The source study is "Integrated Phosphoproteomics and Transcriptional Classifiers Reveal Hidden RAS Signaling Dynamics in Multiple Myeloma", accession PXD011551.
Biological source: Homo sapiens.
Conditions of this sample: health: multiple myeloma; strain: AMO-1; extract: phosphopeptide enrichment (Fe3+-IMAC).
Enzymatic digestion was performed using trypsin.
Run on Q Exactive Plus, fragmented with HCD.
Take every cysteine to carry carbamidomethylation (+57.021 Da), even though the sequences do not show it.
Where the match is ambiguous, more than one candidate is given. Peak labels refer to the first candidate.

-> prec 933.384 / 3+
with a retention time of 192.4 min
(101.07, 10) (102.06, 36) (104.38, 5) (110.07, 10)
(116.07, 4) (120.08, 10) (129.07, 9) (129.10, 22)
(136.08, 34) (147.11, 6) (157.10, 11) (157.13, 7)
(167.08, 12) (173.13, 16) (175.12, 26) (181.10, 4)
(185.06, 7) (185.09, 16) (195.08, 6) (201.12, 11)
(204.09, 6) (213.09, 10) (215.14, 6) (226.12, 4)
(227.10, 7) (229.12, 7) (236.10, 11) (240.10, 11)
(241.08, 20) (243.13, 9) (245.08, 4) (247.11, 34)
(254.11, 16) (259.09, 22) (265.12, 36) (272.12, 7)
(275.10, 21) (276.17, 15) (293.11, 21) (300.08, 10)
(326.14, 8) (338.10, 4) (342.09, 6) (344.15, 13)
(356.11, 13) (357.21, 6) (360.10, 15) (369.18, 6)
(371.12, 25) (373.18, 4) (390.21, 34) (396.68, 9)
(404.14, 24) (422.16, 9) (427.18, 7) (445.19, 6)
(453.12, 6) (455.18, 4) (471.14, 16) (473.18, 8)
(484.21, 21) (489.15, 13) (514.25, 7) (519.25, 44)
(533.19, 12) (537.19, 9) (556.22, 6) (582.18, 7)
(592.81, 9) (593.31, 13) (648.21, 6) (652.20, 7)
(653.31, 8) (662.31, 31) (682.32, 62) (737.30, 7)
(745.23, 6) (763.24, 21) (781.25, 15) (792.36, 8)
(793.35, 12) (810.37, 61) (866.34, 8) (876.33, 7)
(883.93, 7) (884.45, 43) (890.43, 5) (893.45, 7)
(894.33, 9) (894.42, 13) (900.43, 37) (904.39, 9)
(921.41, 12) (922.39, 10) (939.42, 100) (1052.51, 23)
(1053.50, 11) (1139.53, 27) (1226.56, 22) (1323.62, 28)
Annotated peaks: 175.12 -> y1 | 276.17 -> y2 | 390.21 -> y3 | 519.25 -> y4 | 682.32 -> y5 | 810.37 -> y6 | 939.42 -> y7 | 1052.51 -> y8 | 1139.53 -> y9 | 1226.56 -> y10 | 1323.62 -> y11 | 662.31 -> y11++ | 293.11 -> b2 | 422.16 -> b3 | 781.25 -> b6 | 894.33 -> b7 | 373.18 -> y3-NH3 | 792.36 -> y6-H2O | 793.35 -> y6-NH3 | 396.68 -> y6-H2O++ | 921.41 -> y7-H2O | 922.39 -> y7-NH3 | 653.31 -> y11-H2O++ | 275.10 -> b2-H2O | 404.14 -> b3-H2O | 533.19 -> b4-H2O | 648.21 -> b5-H2O | 763.24 -> b6-H2O | 876.33 -> b7-H2O | 102.06 -> a1 | 265.12 -> a2 | 866.34 -> a7 | 157.10 -> internal-PS-CO | 167.08 -> internal-PS-H2O | 173.13 -> internal-SI-CO | 185.09 -> internal-PS | 201.12 -> internal-SI | 213.09 -> internal-DP | 215.14 -> internal-IE-CO | 229.12 -> internal-DI | 241.08 -> internal-EE-H2O | 243.13 -> internal-IE | 245.08 -> internal-ED | 254.11 -> internal-PSS-H2O | 259.09 -> internal-EE | 272.12 -> internal-PSS | 342.09 -> internal-EDD-H2O | 344.15 -> internal-DDI | 360.10 -> internal-EDD | 489.15 -> internal-EEDD | 514.25 -> internal-PSSIE | 101.07 -> imm. Q | 136.08 -> imm. Y
Peptide call: EYEEDDILAS[Phospho]DDPSSIEQYENTR
Chance of being right: 0.90
Modified residues: phosphorylation on S10
Explained intensity: 67%
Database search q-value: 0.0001
Residues whose order the peaks leave open: E1-Y2, E4-D6, L8-D12